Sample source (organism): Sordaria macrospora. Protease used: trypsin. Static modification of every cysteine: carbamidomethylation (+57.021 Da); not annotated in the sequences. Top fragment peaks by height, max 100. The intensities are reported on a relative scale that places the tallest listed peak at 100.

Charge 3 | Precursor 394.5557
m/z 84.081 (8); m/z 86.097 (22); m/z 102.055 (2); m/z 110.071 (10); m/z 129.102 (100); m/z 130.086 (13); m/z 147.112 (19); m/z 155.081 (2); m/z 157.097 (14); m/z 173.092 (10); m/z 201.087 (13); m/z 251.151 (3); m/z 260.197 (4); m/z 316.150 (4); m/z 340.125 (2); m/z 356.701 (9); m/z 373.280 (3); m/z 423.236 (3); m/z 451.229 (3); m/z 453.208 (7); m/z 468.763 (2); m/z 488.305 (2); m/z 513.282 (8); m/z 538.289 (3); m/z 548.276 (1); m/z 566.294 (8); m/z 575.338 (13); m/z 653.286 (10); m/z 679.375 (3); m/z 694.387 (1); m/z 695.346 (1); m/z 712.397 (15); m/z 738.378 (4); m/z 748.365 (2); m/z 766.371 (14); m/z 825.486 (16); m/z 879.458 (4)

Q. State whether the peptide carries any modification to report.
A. No modification to report.

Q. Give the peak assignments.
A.
- y1 +K, 147.112
- y2 +I, 260.197
- y3 +L, 373.280
- y4 +D, 488.305
- y5 +S, 575.338
- y6 +H, 712.397
- y6^2, 356.701
- y7 +L, 825.486
- y9^2 +AE, 513.282
- b2 +GV, 157.097
- y1-NH3, 130.086
- y6-H2O, 694.387
- y8-H2O^2, 468.763
- a2, 129.102
- internal-AE-CO, 173.092
- internal-AE, 201.087
- internal-LH, 251.151
- internal-SDL, 316.150
- internal-HSD, 340.125
- internal-AELH, 451.229
- internal-LHSD, 453.208
- Imm-K-NH3, 84.081
- Imm-L/I, 86.097
- Imm-E, 102.055
- Imm-H, 110.071

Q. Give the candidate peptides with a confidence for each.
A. GVAELHSDLIK
Certainty: very high

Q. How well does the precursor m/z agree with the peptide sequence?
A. Taking 394.5557 as the calculated m/z, the error equals +0.1 ppm.

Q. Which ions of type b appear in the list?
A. b2.

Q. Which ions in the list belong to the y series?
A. y1, y2, y3, y4, y5, y6, y7 and y9.